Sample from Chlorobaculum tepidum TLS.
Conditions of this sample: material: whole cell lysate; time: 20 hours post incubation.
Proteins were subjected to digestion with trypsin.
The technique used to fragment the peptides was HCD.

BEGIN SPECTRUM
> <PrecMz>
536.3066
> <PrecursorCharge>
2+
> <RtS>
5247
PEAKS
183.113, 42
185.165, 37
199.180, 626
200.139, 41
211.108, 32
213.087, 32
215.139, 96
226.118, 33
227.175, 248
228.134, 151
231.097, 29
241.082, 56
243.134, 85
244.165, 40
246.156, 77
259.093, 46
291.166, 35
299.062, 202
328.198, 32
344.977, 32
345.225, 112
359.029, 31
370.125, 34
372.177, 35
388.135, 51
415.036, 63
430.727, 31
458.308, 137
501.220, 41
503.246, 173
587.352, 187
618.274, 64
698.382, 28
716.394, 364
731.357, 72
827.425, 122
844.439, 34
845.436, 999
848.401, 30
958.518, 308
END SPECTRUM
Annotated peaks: y2 at 246.156 | y3 at 345.225 | y4 at 458.308 | y5 at 587.352 | y6 at 716.394 | y7 at 845.436 | y8 at 958.518 | b2 at 227.175 | y3-NH3 at 328.198 | y6-H2O at 698.382 | y7-H2O at 827.425 | a2 at 199.180 | internal LE-CO at 215.139 | internal EE-CO at 231.097 | internal EE-H2O at 241.082 | internal LE at 243.134 | internal EE at 259.093 | internal EEE-H2O at 370.125 | internal LEE at 372.177 | internal EEE at 388.135 | internal LEEE at 501.220
ID: ILEEEIVAR (confidence 0.99)
Modified residues: none; Calculated mass: 1070.5972 Da; Explained intensity: 76%; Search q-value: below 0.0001; Organism: Chlorobaculum tepidum
Probable co-eluting peptide: LNIIDPDSGK [z=2] - b2 at 228.134 | y3 at 291.166 | y5 at 503.246 | y6 at 618.274 | y7 at 731.357 | y8 at 844.439